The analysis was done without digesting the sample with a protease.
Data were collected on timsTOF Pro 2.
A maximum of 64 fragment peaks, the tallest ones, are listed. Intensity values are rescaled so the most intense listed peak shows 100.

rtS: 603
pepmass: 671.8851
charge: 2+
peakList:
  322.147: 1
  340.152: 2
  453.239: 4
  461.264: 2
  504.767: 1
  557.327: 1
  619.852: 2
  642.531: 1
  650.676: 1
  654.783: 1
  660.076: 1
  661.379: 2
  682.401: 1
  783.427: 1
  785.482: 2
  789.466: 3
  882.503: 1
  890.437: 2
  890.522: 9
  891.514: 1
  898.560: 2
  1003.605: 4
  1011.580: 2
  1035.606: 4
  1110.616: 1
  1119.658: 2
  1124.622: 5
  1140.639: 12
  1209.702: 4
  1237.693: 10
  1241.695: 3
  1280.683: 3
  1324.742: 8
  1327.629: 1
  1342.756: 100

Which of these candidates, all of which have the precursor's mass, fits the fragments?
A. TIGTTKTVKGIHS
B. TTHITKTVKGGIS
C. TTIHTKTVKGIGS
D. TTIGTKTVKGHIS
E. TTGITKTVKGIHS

B

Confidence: 0.99
Peak labels:
m/z 461.264: y5
m/z 661.379: y7
m/z 789.466: y8
m/z 890.522: y9
m/z 1003.605: y10
m/z 1140.639: y11
m/z 1241.695: y12
m/z 340.152: b3
m/z 453.239: b4
m/z 682.401: b6
m/z 783.427: b7
m/z 882.503: b8
m/z 1124.622: b11
m/z 1237.693: b12
m/z 322.147: b3-H2O
m/z 1209.702: a12
m/z 1342.756: parent
m/z 891.514: y9 isotope